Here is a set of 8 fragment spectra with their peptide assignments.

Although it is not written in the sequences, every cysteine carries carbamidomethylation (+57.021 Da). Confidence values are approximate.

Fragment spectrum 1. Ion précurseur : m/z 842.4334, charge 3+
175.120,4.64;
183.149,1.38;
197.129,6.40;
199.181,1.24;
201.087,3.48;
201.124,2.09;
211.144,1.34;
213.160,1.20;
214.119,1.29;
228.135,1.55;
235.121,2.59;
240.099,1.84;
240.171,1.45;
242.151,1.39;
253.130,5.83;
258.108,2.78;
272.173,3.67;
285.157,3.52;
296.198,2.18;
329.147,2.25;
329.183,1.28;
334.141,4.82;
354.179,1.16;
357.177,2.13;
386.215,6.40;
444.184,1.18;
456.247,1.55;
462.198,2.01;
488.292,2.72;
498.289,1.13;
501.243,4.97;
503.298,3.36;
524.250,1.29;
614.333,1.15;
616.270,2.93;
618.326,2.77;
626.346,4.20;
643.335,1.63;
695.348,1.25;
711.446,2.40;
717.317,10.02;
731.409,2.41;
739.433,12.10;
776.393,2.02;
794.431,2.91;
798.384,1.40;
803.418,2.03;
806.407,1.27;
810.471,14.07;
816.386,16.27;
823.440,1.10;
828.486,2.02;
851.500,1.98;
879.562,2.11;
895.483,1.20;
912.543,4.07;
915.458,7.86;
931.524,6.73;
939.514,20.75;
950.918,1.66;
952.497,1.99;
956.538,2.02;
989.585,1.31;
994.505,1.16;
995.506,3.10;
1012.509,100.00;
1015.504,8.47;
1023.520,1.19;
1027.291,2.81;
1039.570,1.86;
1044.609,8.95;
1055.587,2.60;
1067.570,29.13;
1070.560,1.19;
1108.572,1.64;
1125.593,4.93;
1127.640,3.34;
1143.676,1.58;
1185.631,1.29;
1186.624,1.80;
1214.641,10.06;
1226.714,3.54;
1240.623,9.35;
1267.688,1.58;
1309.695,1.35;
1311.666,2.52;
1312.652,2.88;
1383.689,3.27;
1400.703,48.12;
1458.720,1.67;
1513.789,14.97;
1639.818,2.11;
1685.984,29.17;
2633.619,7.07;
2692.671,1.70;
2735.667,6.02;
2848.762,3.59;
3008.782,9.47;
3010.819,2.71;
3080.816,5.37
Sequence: RPLMGAIAEQFADIPVVTDDNPR (confidence 0.99)
Assigned peaks: 175.120 (y1) | 272.173 (y2) | 386.215 (y3) | 501.243 (y4) | 616.270 (y5) | 717.317 (y6) | 816.386 (y7) | 915.458 (y8) | 1012.509 (y9) | 1125.593 (y10) | 1240.623 (y11) | 1311.666 (y12) | 1458.720 (y13) | 498.289 (b4) | 626.346 (b6) | 739.433 (b7) | 810.471 (b8) | 939.514 (b9) | 1067.570 (b10) | 1214.641 (b11) | 643.335 (b12^2) | 1400.703 (b13) | 1513.789 (b14) | 798.384 (y7-H2O) | 994.505 (y9-H2O) | 1108.572 (y10-NH3) | 1383.689 (b13-NH3) | 1039.570 (a10) | 183.149 (PL-CO internal) | 197.129 (PV internal) | 201.087 (AE internal) | 201.124 (VT internal) | 211.144 (PL internal) | 240.099 (EQ-H2O internal) | 242.151 (GAI internal) | 258.108 (EQ internal) | 296.198 (PVV internal) | 329.147 (AEQ internal) | 334.141 (FAD internal) | 462.198 (QFAD internal)

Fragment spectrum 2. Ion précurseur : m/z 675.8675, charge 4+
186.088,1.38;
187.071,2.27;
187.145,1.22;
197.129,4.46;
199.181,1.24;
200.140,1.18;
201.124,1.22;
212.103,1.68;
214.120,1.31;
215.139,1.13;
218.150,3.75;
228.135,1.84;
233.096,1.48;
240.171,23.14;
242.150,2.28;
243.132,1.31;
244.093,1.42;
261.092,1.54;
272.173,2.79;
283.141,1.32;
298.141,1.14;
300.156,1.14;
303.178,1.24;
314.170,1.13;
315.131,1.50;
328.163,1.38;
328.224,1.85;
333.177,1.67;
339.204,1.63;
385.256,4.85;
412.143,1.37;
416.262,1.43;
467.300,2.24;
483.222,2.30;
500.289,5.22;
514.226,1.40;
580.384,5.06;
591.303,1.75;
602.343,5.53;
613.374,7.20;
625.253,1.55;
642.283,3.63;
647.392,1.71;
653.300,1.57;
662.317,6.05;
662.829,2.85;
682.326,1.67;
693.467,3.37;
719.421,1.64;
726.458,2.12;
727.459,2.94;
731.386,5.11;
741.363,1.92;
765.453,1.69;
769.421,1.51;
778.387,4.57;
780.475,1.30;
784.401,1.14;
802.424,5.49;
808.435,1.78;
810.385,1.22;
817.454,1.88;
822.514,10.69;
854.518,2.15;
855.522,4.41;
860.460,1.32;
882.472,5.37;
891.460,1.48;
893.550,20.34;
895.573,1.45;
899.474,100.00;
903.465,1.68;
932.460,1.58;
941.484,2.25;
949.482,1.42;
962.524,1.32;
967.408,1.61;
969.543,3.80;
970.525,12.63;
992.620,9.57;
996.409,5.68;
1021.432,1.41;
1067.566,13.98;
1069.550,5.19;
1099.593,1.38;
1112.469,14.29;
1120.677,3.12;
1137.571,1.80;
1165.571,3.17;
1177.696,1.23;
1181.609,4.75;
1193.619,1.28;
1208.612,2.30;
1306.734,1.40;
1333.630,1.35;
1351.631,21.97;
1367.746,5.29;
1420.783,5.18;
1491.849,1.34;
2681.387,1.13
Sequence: KPAAVILEAVQGEGGVNPAPAEWLQR (confidence 0.99)
Assigned peaks: 303.178 (y2) | 416.262 (y3) | 602.343 (y4) | 731.386 (y5) | 802.424 (y6) | 899.474 (y7) | 1067.566 (y9) | 1181.609 (y10) | 591.303 (y10^2) | 467.300 (b5) | 580.384 (b6) | 693.467 (b7) | 822.514 (b8) | 893.550 (b9) | 992.620 (b10) | 1120.677 (b11) | 1177.696 (b12) | 1306.734 (b13) | 1420.783 (b15) | 817.454 (b17^2) | 186.088 (QG internal) | 187.071 (GE internal) | 200.140 (VQ-CO internal) | 212.103 (NP internal) | 214.120 (VN internal) | 228.135 (VQ internal) | 242.150 (LQ internal) | 244.093 (GEG internal) | 283.141 (NPA internal) | 298.141 (PAE internal) | 300.156 (EAV internal) | 314.170 (LEA internal) | 315.131 (QGE internal) | 328.163 (GGVN internal) | 339.204 (PAAV internal)

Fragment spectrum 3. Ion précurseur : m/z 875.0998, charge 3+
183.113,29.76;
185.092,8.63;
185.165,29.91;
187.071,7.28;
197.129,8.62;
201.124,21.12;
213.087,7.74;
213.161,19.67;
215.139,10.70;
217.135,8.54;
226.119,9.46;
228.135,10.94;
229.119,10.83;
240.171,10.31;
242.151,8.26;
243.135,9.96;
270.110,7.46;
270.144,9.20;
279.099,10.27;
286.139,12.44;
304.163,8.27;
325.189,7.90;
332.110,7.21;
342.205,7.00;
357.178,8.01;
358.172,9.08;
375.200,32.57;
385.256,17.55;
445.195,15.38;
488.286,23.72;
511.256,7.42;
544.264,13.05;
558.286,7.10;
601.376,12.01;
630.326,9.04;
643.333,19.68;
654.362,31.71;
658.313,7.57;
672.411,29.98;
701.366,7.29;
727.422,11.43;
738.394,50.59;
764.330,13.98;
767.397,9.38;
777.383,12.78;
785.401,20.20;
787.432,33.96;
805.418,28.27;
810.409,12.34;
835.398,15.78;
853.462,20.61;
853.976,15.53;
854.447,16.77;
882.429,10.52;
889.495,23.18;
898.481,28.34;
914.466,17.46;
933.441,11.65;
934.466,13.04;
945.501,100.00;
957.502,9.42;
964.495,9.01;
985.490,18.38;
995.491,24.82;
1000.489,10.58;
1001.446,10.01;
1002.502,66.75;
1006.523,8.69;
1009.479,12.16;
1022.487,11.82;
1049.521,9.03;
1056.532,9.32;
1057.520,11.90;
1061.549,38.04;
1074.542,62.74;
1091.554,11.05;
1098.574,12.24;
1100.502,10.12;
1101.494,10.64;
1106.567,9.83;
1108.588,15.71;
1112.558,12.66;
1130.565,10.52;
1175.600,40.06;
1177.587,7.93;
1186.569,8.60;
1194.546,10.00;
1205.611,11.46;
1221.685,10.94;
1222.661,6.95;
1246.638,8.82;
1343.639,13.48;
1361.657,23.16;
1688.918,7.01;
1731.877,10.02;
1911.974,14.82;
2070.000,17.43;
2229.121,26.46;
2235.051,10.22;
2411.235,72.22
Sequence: LVSDEVGKNLYDDTEASDALIAER (confidence 0.99)
Assigned peaks: 304.163 (y2) | 375.200 (y3) | 488.286 (y4) | 601.376 (y5) | 672.411 (y6) | 787.432 (y7) | 945.501 (y9) | 1074.542 (y10) | 1175.600 (y11) | 213.161 (b2) | 544.264 (b5) | 643.333 (b6) | 358.172 (y3-NH3) | 1056.532 (y10-H2O) | 1057.520 (y10-NH3) | 185.165 (a2) | 286.139 (EVG internal) | 332.110 (SDE internal)

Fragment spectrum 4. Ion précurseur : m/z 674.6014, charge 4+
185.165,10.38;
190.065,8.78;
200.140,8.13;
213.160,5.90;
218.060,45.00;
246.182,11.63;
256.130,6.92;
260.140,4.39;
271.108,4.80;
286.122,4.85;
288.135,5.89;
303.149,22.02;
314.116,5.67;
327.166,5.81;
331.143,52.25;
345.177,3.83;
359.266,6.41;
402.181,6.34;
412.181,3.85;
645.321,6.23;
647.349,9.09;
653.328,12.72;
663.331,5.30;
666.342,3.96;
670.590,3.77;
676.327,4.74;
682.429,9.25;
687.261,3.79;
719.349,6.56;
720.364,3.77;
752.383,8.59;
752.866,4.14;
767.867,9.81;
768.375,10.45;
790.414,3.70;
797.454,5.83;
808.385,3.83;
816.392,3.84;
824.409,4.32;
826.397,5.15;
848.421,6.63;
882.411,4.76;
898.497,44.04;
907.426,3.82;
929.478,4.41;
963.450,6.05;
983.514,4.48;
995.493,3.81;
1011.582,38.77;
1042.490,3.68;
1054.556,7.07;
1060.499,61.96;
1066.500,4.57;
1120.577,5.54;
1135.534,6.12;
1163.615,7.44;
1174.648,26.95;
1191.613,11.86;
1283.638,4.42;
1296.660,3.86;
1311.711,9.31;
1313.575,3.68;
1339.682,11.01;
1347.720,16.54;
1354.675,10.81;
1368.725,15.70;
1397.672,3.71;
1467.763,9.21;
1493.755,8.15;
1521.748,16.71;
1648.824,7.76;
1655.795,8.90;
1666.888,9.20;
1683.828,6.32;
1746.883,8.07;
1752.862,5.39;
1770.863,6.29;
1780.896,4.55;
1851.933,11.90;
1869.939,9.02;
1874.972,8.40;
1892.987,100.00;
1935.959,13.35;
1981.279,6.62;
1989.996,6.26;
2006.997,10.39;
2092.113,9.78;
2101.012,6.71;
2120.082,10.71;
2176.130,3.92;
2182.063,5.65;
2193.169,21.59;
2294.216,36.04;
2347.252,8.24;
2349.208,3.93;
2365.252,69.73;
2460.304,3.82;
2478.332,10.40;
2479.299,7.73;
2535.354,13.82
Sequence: CGIATTAKPENALGHYITDSVHIVK (confidence 0.99)
Assigned peaks: 246.182 (y2) | 359.266 (y3) | 682.429 (y6) | 797.454 (y7) | 898.497 (y8) | 1011.582 (y9) | 1174.648 (y10) | 1311.711 (y11) | 1368.725 (y12) | 1666.888 (y15) | 1892.987 (y17) | 2092.113 (y19) | 2193.169 (y20) | 2294.216 (y21) | 2365.252 (y22) | 2478.332 (y23) | 2535.354 (y24) | 218.060 (b2) | 331.143 (b3) | 402.181 (b4) | 1521.748 (b15) | 2101.012 (b20) | 647.349 (y11-H2O^2) | 1874.972 (y17-H2O) | 2176.130 (y20-NH3) | 2347.252 (y22-H2O) | 752.866 (b15-NH3^2) | 1042.490 (b20-NH3^2) | 2182.063 (b21-H2O) | 190.065 (a2) | 303.149 (a3) | 1493.755 (a15) | 185.165 (IV-CO internal) | 200.140 (AK internal) | 213.160 (IV internal) | 345.177 (ATTA internal) | 412.181 (PENA internal)

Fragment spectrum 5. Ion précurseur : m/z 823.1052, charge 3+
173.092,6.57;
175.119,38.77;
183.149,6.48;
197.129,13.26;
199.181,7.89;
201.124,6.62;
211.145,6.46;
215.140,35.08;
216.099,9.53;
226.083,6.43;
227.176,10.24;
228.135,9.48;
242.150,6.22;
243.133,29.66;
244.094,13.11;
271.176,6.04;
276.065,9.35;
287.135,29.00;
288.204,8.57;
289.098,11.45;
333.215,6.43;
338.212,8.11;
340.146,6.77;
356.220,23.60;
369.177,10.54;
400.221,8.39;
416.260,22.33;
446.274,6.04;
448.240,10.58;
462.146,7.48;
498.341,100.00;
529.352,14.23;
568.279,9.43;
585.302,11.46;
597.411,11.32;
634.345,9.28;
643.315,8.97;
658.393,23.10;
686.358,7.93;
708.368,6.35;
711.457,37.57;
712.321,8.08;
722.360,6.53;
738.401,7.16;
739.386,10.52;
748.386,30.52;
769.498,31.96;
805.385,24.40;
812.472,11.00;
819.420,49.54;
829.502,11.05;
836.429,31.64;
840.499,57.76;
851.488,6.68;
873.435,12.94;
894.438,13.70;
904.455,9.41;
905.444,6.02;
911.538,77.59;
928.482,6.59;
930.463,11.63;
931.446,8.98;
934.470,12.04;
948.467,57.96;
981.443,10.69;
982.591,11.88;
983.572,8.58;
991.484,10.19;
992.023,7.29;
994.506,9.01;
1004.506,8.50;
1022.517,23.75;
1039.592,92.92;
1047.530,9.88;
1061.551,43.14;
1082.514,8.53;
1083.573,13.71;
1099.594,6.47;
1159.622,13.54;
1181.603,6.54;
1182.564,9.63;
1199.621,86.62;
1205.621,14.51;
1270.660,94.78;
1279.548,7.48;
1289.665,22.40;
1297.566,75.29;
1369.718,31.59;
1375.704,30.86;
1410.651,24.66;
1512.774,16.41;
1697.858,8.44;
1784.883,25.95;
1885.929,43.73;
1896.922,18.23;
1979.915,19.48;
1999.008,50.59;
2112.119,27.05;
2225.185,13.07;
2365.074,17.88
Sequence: EILLLTSGQHSESSSEPLLASLR (confidence 0.99)
Assigned peaks: 175.119 (y1) | 288.204 (y2) | 446.274 (y4) | 769.498 (y7) | 1159.622 (y11) | 1375.704 (y13) | 1512.774 (y14) | 1697.858 (y16) | 1784.883 (y17) | 1885.929 (y18) | 1999.008 (y19) | 2112.119 (y20) | 2225.185 (y21) | 243.133 (b2) | 356.220 (b3) | 271.176 (y2-NH3) | 1270.660 (y12-H2O) | 748.386 (y14-NH3^2) | 934.470 (y18-H2O^2) | 991.484 (y19-NH3^2) | 1047.530 (y20-H2O^2) | 338.212 (b3-H2O) | 215.140 (a2)

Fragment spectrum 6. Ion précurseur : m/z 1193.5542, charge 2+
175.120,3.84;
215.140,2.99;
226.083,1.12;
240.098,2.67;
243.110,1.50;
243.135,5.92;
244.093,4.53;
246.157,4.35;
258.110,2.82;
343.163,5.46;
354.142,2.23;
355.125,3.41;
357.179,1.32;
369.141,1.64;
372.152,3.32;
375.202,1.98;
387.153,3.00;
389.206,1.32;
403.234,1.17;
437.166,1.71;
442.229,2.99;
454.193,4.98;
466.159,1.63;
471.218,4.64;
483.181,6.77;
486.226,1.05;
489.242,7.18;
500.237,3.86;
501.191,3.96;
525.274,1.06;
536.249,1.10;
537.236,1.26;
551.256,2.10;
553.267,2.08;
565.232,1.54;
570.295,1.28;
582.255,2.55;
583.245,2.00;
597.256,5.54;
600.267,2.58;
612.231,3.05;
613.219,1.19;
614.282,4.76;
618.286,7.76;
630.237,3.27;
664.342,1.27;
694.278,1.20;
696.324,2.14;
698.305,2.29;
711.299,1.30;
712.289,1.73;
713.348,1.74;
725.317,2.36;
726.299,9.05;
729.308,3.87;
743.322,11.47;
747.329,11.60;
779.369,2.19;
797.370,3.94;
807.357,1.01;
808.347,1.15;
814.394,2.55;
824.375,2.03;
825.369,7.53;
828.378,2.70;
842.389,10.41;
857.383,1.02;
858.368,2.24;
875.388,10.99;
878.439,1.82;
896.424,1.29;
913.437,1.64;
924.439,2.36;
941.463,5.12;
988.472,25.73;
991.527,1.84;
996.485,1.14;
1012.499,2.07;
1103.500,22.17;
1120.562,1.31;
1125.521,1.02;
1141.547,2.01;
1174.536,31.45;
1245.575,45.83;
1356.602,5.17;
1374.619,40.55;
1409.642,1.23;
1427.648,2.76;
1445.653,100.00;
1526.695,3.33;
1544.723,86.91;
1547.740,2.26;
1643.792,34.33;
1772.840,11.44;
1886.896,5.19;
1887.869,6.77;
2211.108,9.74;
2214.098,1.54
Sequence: LEEQNEVVAEAADLQEENEAR (confidence 0.99)
Assigned peaks: 175.120 (y1) | 246.157 (y2) | 375.202 (y3) | 489.242 (y4) | 618.286 (y5) | 747.329 (y6) | 875.388 (y7) | 988.472 (y8) | 1103.500 (y9) | 1174.536 (y10) | 1245.575 (y11) | 1374.619 (y12) | 1445.653 (y13) | 1544.723 (y14) | 1643.792 (y15) | 1772.840 (y16) | 243.135 (b2) | 500.237 (b4) | 614.282 (b5) | 743.322 (b6) | 842.389 (b7) | 941.463 (b8) | 1012.499 (b9) | 1141.547 (b10) | 857.383 (y7-H2O) | 858.368 (y7-NH3) | 1356.602 (y12-H2O) | 1427.648 (y13-H2O) | 597.256 (b5-NH3) | 725.317 (b6-H2O) | 726.299 (b6-NH3) | 824.375 (b7-H2O) | 825.369 (b7-NH3) | 924.439 (b8-NH3) | 215.140 (a2) | 814.394 (a7) | 226.083 (NE-H2O internal) | 240.098 (EQ-H2O internal) | 243.110 (QN internal) | 244.093 (NE internal) | 258.110 (EQ internal) | 343.163 (NEV internal) | 354.142 (EQN-H2O internal) | 357.179 (DLQ internal) | 369.141 (EEQ-H2O internal) | 372.152 (EQN internal) | 387.153 (EEQ internal) | 442.229 (NEVV internal) | 471.218 (QNEV internal)

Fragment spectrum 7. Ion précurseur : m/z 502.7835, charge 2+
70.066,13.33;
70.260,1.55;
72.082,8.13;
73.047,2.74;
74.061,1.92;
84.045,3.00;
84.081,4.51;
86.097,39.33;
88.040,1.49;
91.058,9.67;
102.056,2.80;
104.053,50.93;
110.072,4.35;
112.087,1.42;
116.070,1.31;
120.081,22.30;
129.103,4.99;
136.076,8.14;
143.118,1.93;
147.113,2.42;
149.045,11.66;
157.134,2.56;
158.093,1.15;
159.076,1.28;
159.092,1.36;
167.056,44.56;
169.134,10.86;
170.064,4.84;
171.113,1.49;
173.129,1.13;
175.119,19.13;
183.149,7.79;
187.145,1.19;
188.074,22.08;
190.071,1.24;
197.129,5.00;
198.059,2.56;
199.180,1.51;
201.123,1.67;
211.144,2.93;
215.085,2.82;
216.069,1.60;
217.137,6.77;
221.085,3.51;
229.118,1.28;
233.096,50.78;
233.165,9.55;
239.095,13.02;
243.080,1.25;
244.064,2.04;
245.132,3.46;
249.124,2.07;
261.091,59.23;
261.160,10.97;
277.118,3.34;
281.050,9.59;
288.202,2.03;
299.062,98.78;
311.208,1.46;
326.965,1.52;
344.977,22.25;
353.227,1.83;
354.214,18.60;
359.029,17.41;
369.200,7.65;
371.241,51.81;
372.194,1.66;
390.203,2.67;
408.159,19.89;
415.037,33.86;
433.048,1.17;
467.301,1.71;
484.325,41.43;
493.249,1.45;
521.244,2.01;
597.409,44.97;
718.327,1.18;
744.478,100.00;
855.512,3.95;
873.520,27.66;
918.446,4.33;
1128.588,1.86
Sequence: MEFLIPVR (confidence 0.99)
Assigned peaks: 175.119 (y1) | 371.241 (y3) | 484.325 (y4) | 597.409 (y5) | 744.478 (y6) | 873.520 (y7) | 261.091 (b2) | 408.159 (b3) | 521.244 (b4) | 158.093 (y1-NH3) | 353.227 (y3-H2O) | 354.214 (y3-NH3) | 467.301 (y4-NH3) | 855.512 (y7-H2O) | 243.080 (b2-H2O) | 233.096 (a2) | 493.249 (a4) | 169.134 (PV-CO internal) | 183.149 (IP-CO internal) | 197.129 (PV internal) | 211.144 (IP internal) | 233.165 (FL-CO internal) | 249.124 (EF-CO internal) | 261.160 (FL internal) | 277.118 (EF internal) | 372.194 (EFL-H2O internal) | 390.203 (EFL internal) | 70.066 (imm. P) | 72.082 (imm. V) | 84.045 (imm. E-H2O) | 86.097 (imm. L/I) | 102.056 (imm. E) | 104.053 (imm. M) | 112.087 (imm. R-NH3) | 120.081 (imm. F)

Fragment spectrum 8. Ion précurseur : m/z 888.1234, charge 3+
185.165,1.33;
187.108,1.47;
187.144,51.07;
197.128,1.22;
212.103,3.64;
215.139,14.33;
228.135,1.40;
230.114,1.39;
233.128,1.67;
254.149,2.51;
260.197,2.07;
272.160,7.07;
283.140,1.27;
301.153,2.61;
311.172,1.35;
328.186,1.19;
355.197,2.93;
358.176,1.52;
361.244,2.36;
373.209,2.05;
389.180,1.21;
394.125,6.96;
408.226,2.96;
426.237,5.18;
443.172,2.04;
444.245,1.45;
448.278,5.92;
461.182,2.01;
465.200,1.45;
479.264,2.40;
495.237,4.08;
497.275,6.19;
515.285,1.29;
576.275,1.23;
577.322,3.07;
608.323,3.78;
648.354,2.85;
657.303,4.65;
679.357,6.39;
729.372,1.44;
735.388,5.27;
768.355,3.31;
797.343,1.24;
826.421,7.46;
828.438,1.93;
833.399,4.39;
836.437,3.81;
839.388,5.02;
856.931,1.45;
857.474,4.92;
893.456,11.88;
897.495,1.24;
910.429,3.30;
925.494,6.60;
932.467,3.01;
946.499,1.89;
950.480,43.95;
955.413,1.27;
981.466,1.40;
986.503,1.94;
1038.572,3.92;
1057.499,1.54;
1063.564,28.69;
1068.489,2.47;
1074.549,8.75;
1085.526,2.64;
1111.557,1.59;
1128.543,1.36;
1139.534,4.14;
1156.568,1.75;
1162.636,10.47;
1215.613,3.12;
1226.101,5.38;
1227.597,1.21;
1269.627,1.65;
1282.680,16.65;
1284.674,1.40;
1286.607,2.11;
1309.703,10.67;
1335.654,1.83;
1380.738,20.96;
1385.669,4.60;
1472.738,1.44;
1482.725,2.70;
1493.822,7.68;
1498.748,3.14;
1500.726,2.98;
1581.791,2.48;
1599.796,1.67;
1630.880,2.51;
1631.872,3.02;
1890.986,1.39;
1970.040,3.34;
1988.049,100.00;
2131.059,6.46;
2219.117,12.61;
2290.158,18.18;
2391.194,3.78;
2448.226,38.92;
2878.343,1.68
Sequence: TLGTAACPPYHIAFVIGGTSAESTLK (confidence 0.99)
Assigned peaks: 260.197 (y2) | 361.244 (y3) | 448.278 (y4) | 577.322 (y5) | 648.354 (y6) | 735.388 (y7) | 836.437 (y8) | 893.456 (y9) | 950.480 (y10) | 1063.564 (y11) | 1162.636 (y12) | 1309.703 (y13) | 1380.738 (y14) | 1493.822 (y15) | 1630.880 (y16) | 1890.986 (y18) | 1988.049 (y19) | 1074.549 (y20^2) | 2219.117 (y21) | 2290.158 (y22) | 2391.194 (y23) | 2448.226 (y24) | 215.139 (b2) | 272.160 (b3) | 373.209 (b4) | 444.245 (b5) | 515.285 (b6) | 1500.726 (b14) | 1599.796 (b15) | 932.467 (y10-H2O) | 1970.040 (y19-H2O) | 2131.059 (y20-NH3) | 1215.613 (y24-H2O^2) | 197.128 (b2-H2O) | 254.149 (b3-H2O) | 355.197 (b4-H2O) | 426.237 (b5-H2O) | 497.275 (b6-H2O) | 657.303 (b7-H2O) | 576.275 (b11-H2O^2) | 1335.654 (b13-H2O) | 1482.725 (b14-H2O) | 1581.791 (b15-H2O) | 187.144 (a2) | 1472.738 (a14) | 212.103 (GTA-H2O internal) | 228.135 (IGG internal) | 230.114 (GTA internal) | 301.153 (GTAA internal) | 358.176 (PPY internal) | 495.237 (PPYH internal) | 608.323 (PPYHI internal) | 679.357 (PPYHIA internal) | 729.372 (PYHIAF internal) | 1631.872 (y16 13C)

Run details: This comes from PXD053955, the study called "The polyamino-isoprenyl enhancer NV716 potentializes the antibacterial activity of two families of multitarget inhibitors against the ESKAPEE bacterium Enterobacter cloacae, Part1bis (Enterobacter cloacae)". Sample organism: Enterobacter cloacae. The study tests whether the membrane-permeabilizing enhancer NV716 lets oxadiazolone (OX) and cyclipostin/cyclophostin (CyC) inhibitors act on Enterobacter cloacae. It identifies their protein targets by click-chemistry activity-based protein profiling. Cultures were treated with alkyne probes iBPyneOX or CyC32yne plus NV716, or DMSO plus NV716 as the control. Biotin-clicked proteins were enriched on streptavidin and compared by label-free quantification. The proteins had been digested by trypsin. The experiment used Q Exactive Plus as its mass spectrometer. The peak lists were processed by MaxQuant, which moves fragments of known charge to their 1+ m/z.